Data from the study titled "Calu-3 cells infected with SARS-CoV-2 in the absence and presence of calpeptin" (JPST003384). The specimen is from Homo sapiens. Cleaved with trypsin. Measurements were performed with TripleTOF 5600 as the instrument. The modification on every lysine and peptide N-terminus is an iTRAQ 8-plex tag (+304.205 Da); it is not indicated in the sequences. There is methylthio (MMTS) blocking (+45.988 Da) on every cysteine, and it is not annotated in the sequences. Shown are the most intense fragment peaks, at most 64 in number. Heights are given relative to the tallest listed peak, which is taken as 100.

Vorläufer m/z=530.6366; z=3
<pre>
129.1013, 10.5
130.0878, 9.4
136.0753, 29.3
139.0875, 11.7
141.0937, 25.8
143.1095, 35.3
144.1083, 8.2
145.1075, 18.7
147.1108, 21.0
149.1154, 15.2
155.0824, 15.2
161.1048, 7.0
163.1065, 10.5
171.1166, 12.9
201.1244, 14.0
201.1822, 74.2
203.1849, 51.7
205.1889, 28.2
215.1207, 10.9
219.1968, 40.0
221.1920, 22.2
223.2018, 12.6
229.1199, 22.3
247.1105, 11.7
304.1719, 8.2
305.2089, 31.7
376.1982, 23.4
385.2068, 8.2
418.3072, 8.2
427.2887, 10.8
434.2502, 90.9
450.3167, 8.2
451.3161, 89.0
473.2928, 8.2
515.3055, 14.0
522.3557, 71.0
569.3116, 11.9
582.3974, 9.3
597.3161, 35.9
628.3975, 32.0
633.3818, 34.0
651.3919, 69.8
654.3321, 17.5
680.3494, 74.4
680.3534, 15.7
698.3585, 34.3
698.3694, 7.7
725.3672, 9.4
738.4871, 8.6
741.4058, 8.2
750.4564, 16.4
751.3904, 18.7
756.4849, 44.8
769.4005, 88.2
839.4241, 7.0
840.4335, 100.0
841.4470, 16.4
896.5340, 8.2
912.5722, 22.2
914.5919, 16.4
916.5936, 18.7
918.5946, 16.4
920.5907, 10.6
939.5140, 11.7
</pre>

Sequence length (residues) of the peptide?
Its length is 9 residues.

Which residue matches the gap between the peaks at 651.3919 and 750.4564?
Gap of 99.0645 observed, consistent with residue mass 99.0684 for valine (V).

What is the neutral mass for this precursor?
1588.888 Da. Working: subtract the proton mass 1.00728 from the m/z, then multiply by 3.

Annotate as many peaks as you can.
451.3161 [y1 +K]; 522.3557 [y2 +A]; 651.3919 [y3 +E]; 750.4564 [y4 +V]; 434.2502 [b1 +E]; 597.3161 [b2 +Y]; 698.3694 [b3 +T]; 769.4005 [b4 +A]; 840.4335 [b5 +A]; 939.5140 [b6 +V]; 633.3818 [y3-H2O]; 680.3534 [b3-H2O]; 751.3904 [b4-H2O]; 741.4058 [a4]; 136.0753 [imm(Y)]; 305.2089 [intact tag]

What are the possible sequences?
EYTAAVEAK (0.99)

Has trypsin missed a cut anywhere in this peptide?
No missed sites.

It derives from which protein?
Prohibitin-2 (PHB2, Q99623), residues 192 to 200.

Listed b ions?
b1, b2, b3, b4, b5 and b6.

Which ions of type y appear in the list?
y1, y2, y3 and y4.